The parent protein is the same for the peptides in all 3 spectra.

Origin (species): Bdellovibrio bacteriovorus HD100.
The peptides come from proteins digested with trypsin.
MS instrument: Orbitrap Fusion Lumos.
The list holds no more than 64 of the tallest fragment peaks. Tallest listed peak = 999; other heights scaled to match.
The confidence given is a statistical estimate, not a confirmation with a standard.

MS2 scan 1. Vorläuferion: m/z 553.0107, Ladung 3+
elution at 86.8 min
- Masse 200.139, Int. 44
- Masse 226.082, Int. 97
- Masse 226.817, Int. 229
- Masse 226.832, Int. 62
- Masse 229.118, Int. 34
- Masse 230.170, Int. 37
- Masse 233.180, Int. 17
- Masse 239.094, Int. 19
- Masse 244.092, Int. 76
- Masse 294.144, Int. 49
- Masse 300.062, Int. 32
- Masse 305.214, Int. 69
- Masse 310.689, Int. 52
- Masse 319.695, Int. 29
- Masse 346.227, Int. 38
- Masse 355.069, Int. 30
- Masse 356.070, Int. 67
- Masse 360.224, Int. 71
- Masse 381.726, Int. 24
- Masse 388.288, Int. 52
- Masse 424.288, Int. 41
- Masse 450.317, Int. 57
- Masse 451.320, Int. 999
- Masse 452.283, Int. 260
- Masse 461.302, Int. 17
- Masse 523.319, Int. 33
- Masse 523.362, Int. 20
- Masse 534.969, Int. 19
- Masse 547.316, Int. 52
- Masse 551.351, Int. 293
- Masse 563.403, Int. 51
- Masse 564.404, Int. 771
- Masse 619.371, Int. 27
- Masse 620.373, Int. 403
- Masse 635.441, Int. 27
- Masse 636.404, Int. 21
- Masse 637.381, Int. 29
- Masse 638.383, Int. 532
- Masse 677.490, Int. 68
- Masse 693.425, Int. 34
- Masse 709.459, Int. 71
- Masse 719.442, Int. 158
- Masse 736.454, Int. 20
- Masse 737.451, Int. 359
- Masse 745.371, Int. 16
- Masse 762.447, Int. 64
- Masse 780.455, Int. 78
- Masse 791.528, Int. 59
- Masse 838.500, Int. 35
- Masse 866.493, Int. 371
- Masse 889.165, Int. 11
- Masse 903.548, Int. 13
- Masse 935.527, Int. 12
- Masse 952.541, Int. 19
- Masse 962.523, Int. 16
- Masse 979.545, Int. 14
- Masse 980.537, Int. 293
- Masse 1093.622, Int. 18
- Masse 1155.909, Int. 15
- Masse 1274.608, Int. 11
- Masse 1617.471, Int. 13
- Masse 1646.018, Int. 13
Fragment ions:
  451.320 y1 +K(tmtpro)
  564.404 y2 +L
  677.490 y3 +L
  791.528 y4 +N
  452.283 b1 +(tmtpro)-F
  551.351 b2 +V
  638.383 b3 +S
  737.451 b4 +V
  866.493 b5 +E
  980.537 b6 +N
  1093.622 b7 +L
  903.548 y5-NH3
  620.373 b3-H2O
  719.442 b4-H2O
  962.523 b6-H2O
  424.288 a1
  523.362 a2
  709.459 a4
  838.500 a5
  952.541 a6
  226.082 internal EN-H2O
  229.118 internal VE
  244.092 internal EN
  305.214 intact tag
Suggested sequence: (tmtpro)-FVSVENLLK(tmtpro) (99%)

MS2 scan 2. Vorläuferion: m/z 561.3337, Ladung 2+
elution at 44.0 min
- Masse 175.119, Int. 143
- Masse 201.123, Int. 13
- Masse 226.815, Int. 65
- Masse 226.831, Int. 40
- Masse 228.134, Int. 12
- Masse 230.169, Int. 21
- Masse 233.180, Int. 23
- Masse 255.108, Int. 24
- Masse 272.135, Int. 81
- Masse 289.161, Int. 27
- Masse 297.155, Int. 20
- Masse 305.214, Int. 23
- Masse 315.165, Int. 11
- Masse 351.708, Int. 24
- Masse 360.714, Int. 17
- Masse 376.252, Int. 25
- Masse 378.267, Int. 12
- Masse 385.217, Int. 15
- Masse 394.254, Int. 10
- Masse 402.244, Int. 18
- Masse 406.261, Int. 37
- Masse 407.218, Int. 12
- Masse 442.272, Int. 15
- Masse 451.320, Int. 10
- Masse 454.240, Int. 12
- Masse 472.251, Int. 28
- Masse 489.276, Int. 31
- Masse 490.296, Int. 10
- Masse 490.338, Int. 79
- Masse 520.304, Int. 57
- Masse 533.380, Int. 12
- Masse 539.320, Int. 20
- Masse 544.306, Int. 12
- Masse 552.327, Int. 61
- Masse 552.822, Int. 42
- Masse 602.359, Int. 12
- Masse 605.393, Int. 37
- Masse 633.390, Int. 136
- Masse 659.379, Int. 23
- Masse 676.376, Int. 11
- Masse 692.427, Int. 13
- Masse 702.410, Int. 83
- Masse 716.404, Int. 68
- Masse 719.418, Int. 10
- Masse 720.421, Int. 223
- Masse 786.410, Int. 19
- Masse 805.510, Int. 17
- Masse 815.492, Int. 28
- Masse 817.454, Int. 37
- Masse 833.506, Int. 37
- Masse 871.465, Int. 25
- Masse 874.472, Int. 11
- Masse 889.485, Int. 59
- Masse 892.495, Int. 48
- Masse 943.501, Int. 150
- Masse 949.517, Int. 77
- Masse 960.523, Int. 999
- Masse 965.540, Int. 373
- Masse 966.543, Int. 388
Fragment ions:
  175.119 y1 +R
  289.161 y2 +N
  402.244 y3 +I
  489.276 y4 +S
  602.359 y5 +L
  659.379 y6 +G
  716.404 y7 +G
  406.261 b1 +(tmtpro)-T
  520.304 b3 +GG
  633.390 b4 +L
  720.421 b5 +S
  833.506 b6 +I
  272.135 y2-NH3
  385.217 y3-NH3
  472.251 y4-NH3
  702.410 b5-H2O
  815.492 b6-H2O
  378.267 a1
  605.393 a4
  692.427 a5
  805.510 a6
  552.327 precursor-H2O++
  552.822 precursor-NH3++
  228.134 internal GGL
  297.155 internal SIN-H2O
  315.165 internal SIN
  305.214 intact tag
Suggested sequence: (tmtpro)-TGGLSINR (95%)

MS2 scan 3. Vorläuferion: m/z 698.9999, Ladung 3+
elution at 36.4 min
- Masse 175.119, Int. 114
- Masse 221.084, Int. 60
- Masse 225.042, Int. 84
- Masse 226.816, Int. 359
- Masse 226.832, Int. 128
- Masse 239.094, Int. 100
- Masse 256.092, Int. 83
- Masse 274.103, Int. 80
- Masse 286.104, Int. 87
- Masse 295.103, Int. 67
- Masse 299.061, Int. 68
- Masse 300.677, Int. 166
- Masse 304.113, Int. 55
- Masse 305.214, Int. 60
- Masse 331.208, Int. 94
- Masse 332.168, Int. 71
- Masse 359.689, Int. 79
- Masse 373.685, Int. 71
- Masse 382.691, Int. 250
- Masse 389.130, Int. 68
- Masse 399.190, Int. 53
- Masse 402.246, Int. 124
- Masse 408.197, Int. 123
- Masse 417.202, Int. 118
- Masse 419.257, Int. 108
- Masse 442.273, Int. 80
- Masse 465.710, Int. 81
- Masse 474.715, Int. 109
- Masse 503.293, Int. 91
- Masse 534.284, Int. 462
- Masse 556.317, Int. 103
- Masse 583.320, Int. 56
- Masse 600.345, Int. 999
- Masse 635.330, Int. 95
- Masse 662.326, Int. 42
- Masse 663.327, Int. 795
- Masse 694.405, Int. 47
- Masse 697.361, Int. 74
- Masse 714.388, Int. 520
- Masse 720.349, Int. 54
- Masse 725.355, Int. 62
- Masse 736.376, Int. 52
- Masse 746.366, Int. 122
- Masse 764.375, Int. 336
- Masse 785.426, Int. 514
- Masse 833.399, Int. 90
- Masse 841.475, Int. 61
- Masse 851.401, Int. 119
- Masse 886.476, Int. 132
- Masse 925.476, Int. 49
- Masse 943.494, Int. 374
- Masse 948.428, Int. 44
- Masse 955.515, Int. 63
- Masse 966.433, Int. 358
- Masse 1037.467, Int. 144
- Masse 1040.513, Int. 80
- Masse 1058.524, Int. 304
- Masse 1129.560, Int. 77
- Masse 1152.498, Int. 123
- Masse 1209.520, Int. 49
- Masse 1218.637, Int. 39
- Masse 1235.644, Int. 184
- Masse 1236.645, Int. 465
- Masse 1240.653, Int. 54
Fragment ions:
  175.119 y1 +R
  331.208 y3 +GV
  402.246 y4 +A
  503.293 y5 +T
  600.345 y6 +P
  300.677 y6++
  714.388 y7 +N
  785.426 y8 +A
  886.476 y9 +T
  943.494 y10 +G
  1058.524 y11 +D
  1129.560 y12 +A
  419.257 b1 +(tmtpro)-N
  534.284 b2 +D
  663.327 b3 +E
  764.375 b4 +T
  851.401 b5 +S
  966.433 b6 +D
  1037.467 b7 +A
  1152.498 b8 +D
  1209.520 b9 +G
  583.320 y6-NH3
  697.361 y7-NH3
  925.476 y10-H2O
  1040.513 y11-H2O
  746.366 b4-H2O
  833.399 b5-H2O
  948.428 b6-H2O
  635.330 a3
  736.376 a4
  256.092 internal SDA-H2O
  274.103 internal SDA
  286.104 internal TSD-H2O
  304.113 internal TSD
  389.130 internal SDAD
  305.214 intact tag
Suggested sequence: (tmtpro)-NDETSDADGTANPTAGVR (99%)

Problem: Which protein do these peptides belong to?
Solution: TonB-dependent receptor (Bd1572, Q6MMQ4).

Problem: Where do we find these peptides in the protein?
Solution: NDETSDADGTANPTAGVR (308-325), FVSVENLLK (333-341), TGGLSINR (487-494).

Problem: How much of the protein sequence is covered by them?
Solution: 5%, that is 35 of 709 residues.